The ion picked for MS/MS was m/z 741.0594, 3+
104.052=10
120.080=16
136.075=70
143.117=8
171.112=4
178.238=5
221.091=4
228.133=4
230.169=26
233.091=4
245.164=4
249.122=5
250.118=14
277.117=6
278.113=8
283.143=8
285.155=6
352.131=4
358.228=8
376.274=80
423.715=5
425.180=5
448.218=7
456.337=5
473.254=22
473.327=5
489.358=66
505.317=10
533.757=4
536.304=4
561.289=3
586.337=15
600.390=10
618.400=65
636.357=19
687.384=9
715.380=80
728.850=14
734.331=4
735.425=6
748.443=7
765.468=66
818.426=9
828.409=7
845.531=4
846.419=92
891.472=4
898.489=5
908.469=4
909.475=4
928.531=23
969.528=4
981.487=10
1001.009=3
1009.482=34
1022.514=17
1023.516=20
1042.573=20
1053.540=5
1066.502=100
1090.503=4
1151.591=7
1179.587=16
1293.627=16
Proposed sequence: [TMT6plex]-QDLEMYGINYFEIK[TMT6plex]
Probability: 99%
Not ruled out: nothing close
Modifications: a TMT 6/10/11-plex tag on the N-terminus and a TMT 6/10/11-plex tag on K14
Formula: C97[13C]8H159N19[15N]2O29S
Cleavages seen: 13 of 13
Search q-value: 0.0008
Protein's organism: Felis catus
Residues whose order the peaks leave open: none
Peak labels: 376.274 = y1, 489.358 = y2, 618.400 = y3, 765.468 = y4, 928.531 = y5, 1042.573 = y6, 358.228 = b1, 473.254 = b2, 586.337 = b3, 715.380 = b4, 846.419 = b5, 1009.482 = b6, 1066.502 = b7, 1179.587 = b8, 1293.627 = b9, 600.390 = y3-H2O, 748.443 = y4-NH3, 828.409 = b5-H2O, 687.384 = a4, 818.426 = a5, 981.487 = a6, 1151.591 = a8, 143.117 = GI-CO internal, 171.112 = GI internal, 221.091 = YG internal, 228.133 = IN internal, 249.122 = FE-CO internal, 250.118 = NY-CO internal, 277.117 = FE internal, 278.113 = NY internal, 285.155 = GIN internal, 352.131 = MYG internal, 425.180 = NYF internal, 448.218 = YGIN internal, 104.052 = imm M, 120.080 = imm F, 136.075 = imm Y, 230.169 = whole tag

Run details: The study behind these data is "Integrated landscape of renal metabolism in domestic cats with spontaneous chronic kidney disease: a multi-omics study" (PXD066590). Organism(s): Felis catus. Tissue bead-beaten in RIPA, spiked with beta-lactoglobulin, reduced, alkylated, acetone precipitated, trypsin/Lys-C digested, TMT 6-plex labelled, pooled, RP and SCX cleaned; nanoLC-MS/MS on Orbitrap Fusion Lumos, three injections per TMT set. Sample details: material: kidney cortex. Proteins were cut into peptides with trypsin. MS/MS acquired on Orbitrap Fusion Lumos.